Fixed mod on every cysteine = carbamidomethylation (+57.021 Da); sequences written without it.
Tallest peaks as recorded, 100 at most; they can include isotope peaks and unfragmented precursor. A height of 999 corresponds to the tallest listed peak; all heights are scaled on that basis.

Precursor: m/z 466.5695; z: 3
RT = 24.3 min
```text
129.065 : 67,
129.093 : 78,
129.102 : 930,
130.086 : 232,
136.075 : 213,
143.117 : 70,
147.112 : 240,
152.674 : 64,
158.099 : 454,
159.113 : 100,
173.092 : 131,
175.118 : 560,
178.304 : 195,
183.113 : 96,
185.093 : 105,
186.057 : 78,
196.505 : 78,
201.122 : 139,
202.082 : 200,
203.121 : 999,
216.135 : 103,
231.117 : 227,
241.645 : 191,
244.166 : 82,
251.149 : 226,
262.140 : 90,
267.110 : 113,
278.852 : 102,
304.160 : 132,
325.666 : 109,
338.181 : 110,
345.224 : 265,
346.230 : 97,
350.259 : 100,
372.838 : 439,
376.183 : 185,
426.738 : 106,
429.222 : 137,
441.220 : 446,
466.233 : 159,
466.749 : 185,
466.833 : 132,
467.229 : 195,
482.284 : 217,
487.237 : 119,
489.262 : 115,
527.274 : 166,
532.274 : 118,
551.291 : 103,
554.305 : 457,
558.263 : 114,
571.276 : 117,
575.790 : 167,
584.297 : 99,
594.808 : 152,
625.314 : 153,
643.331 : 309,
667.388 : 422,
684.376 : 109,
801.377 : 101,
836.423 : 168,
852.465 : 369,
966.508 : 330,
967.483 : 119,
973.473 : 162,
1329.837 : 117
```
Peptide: MVNSNGQILHER (0.99)
Calculated mass: 1396.6881 Da
Fragment assignments: 175.118 -> y1, 203.121 -> a2, 231.117 -> b2, 304.160 -> y2, 426.738 -> y7(2+), 441.220 -> y3, 527.274 -> y9(2+), 554.305 -> y4, 575.790 -> y10-NH3(2+), 584.297 -> y10(2+), 625.314 -> y11-NH3(2+), 667.388 -> y5, 852.465 -> y7, 966.508 -> y8

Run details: Conditions of this sample: organism: Dichocoenia stokesii; material: coral nubbin (tissue with skeleton). Digestion protease: trypsin. Instrument: Orbitrap Fusion Lumos.